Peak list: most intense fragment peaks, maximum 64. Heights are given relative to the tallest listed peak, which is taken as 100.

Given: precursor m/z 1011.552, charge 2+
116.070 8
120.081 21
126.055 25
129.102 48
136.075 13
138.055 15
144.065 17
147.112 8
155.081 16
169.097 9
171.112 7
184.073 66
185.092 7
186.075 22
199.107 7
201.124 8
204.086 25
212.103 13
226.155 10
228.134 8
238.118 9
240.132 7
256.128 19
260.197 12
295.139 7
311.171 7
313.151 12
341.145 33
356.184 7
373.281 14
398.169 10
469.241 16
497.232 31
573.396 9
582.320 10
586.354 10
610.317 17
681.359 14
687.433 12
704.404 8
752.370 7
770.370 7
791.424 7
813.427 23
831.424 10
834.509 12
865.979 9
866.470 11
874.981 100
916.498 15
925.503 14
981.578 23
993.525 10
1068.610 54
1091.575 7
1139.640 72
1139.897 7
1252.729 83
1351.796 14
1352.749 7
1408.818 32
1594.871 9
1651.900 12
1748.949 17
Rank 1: ATTPGGEGVLASFFNSLLLK
Reliability: almost certain
Molecular formula: C93H148N22O28 | Share of listed intensity explained: 65% | Bonds covered: 16 of 19 | Precursor neutral mass: 2021.089 Da | Residues the ladder does not order: A1-T2, G6-E7, S16-L17
What each peak is: 874.98 y17++, 1252.73 y11, 1139.64 y10, 1068.61 y9, 129.10 y1-H2O, 341.15 internal PGGE, 1408.82 y13, 497.23 internal PGGEGV, 981.58 y8, 120.08 F immonium, 256.13 b3-H2O, 1748.95 y17, 155.08 b2-H2O, 916.50 y18-H2O++, 925.50 y18++, 373.28 y3, 1351.80 y12, 212.10 internal PGG, 313.15 internal TPGG, 260.20 y2, 1651.90 y16, 834.51 y7, 687.43 y6, 866.47 y17-NH3++, 398.17 internal PGGEG, 573.40 y5, 865.98 y17-H2O++, 1594.87 y15, 201.12 internal SL, 147.11 y1, 770.37 b9, 199.11 internal TP, 171.11 internal TP-CO

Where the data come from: The sample is from Diaphorina citri. Digestion protocol: none (no protease). Instrument of acquisition: Orbitrap Fusion Lumos.